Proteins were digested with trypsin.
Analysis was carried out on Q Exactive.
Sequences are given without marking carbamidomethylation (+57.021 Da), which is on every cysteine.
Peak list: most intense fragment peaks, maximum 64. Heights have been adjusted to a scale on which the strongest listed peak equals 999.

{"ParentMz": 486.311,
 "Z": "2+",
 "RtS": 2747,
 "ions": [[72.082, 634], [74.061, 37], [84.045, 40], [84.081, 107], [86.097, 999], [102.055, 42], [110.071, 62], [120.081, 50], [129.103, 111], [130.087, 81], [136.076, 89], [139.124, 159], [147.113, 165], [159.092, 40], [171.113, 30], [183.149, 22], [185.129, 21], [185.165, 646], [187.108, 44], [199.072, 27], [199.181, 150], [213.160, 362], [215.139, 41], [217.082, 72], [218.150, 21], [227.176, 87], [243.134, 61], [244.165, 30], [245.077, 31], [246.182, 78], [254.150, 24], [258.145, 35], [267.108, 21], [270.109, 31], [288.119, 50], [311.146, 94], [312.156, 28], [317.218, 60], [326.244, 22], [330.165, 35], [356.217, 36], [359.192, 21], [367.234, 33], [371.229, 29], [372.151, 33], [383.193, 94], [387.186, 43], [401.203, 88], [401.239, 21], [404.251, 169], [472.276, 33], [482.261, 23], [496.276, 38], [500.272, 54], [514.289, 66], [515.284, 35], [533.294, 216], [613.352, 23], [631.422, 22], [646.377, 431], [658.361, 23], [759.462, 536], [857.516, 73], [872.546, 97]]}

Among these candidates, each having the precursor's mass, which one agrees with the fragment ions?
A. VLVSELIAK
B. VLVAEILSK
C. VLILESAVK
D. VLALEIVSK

Candidate C.

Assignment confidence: 95%
Assigned peaks:
72.082,imm(V)
84.045,imm(E-H2O)
84.081,imm(K-NH3)
86.097,imm(L/I)
102.055,imm(E)
129.103,y1-H2O
130.087,y1-NH3
147.113,y1
171.113,internal AV
185.165,a2
199.072,internal ES-H2O
199.181,internal LI-CO
213.160,b2
215.139,internal LE-CO
217.082,internal ES
227.176,internal LI
243.134,internal LE
246.182,y2
258.145,y5-H2O++
270.109,internal ESA-H2O
288.119,internal ESA
312.156,internal LES-H2O
317.218,y3
326.244,b3
330.165,internal LES
356.217,internal ILE
371.229,y7-H2O++
387.186,internal ESAV
401.203,internal LESA
404.251,y4
515.284,y5-H2O
533.294,y5
646.377,y6
759.462,y7
872.546,y8